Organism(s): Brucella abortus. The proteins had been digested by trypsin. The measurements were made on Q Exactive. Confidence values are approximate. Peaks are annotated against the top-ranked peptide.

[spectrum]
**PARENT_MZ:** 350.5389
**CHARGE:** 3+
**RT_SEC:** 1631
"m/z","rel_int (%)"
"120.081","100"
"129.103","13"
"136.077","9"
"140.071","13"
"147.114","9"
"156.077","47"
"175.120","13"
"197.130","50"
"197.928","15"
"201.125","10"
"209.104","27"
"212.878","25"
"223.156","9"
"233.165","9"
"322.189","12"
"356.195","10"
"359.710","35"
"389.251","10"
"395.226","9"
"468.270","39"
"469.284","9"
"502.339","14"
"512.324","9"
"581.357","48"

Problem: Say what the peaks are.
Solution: 175.120 (y(1)) | 468.270 (y(4)) | 581.357 (y(5)) | 359.710 (y(6)(2+)) | 395.226 (y(7)(2+)) | 233.165 (a(2)) | 209.104 (internal AH) | 322.189 (internal LAH) | 120.081 (imm(F))

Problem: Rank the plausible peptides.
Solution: FLAHLHGVR [confident, 99%]